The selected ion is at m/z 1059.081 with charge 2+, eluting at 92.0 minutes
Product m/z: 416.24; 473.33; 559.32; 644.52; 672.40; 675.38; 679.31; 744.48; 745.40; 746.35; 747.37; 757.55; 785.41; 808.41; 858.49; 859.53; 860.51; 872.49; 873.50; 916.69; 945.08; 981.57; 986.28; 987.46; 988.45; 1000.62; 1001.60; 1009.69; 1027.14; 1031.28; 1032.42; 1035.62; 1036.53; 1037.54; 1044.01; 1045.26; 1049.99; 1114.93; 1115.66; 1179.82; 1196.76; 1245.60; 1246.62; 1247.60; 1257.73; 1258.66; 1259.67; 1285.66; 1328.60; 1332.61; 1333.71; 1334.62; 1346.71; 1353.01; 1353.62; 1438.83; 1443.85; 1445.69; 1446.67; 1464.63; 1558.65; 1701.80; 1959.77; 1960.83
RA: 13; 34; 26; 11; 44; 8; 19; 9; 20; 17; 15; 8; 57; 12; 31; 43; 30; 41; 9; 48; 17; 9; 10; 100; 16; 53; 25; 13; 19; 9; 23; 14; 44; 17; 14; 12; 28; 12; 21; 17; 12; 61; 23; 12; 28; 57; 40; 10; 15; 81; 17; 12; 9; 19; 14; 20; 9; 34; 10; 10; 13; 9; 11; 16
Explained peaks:
mz,ion
1332.61,y12+
1245.60,y11+
785.41,b5+
672.40,b4+
872.49,b6+
1445.69,y13+
1049.99,prec-H2O++
559.32,b3+
1246.62,y11+ M+1
1438.83,b11+
679.31,y6+
1333.71,y12+ M+1
1035.62,y9+
416.24,b2+
808.41,y7+
1196.76,b9+
1446.67,y13+ M+1
873.50,b6+ M+1
1701.80,y15+
Best hit: [TMT6plex]-GEE[Methyl]LLSPLNLEQAAYAR [very likely, 85%]
Modified residues: a TMT 6/10/11-plex tag on the N-terminus and methylation on E3
Chemical formula: C91[13C]4H154N23[15N]O30
Theoretical neutral mass: 2116.1367 Da
Intensity explained: 35%
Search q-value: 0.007
Organism: Mus musculus
Neutral mass: 2116.147 Da
Residues whose order the peaks leave open: G1-E2, P7-L8, Q12-R17

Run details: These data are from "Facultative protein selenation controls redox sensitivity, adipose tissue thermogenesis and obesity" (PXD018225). Sample: Mus musculus. Digestion was done with trypsin. Spectra were acquired by CID fragmentation; the instrument was LTQ Orbitrap Velos. Fragment tolerance: 0.5 m/z.